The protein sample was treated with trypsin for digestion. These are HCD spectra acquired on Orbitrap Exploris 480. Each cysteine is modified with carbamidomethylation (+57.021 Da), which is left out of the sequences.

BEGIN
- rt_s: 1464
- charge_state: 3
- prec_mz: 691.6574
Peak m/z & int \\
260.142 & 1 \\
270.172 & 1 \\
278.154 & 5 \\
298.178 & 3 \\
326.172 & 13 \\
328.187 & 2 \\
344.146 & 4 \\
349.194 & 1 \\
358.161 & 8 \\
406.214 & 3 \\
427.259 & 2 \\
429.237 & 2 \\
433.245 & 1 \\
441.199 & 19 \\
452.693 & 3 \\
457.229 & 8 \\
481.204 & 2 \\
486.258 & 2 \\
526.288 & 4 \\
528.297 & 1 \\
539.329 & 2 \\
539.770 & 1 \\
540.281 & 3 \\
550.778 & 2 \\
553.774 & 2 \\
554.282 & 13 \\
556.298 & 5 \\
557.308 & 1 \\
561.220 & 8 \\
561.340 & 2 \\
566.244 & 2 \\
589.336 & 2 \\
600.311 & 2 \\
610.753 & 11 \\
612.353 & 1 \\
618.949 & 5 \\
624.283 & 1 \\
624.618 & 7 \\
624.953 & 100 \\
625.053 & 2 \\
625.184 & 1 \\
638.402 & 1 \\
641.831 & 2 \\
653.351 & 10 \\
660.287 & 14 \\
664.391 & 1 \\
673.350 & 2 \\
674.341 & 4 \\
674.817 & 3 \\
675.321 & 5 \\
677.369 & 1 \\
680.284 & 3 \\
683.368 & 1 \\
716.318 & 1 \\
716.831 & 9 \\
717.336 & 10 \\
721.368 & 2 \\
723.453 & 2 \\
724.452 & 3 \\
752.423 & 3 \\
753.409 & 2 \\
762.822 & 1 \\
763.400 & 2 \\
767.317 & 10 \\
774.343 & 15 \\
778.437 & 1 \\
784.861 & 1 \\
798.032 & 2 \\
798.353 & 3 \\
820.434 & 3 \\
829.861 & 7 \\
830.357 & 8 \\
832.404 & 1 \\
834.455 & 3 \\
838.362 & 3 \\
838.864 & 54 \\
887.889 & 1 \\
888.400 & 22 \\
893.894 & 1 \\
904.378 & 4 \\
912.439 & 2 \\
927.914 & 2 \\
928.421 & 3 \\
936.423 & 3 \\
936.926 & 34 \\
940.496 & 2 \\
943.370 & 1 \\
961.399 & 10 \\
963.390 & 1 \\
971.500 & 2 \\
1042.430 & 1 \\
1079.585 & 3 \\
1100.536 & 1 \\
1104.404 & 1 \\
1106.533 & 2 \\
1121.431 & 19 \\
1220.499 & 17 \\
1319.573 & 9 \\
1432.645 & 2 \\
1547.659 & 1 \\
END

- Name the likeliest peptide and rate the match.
  SLPVEDIVVCGHSNCGAMK (firm)

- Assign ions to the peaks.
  [(260.142, "y2-H2O"), (278.154, "y2"), (298.178, "b3"), (326.172, "internal-PVE"), (328.187, "internal-DIV"), (344.146, "internal-VED"), (349.194, "y3"), (358.161, "internal-EDI"), (406.214, "y4"), (427.259, "internal-DIVV"), (441.199, "internal-PVED"), (452.693, "y8 2+"), (457.229, "internal-VEDI"), (481.204, "y9 2+"), (526.288, "b5"), (554.282, "internal-PVEDI"), (561.220, "y10 2+"), (566.244, "y5"), (610.753, "y11 2+"), (624.953, "y17 3+"), (653.351, "internal-PVEDIV"), (660.287, "y12 2+"), (680.284, "y6"), (716.831, "y13 2+"), (717.336, "y13 2+ isotope"), (767.317, "y7"), (774.343, "y14 2+"), (829.861, "y15-H2O 2+"), (830.357, "y15-NH3 2+"), (838.864, "y15 2+"), (888.400, "y16 2+"), (904.378, "y8"), (927.914, "y17-H2O 2+"), (928.421, "y17-NH3 2+"), (936.926, "y17 2+"), (961.399, "y9"), (1104.404, "y10-NH3"), (1121.431, "y10"), (1220.499, "y11"), (1319.573, "y12"), (1432.645, "y13")]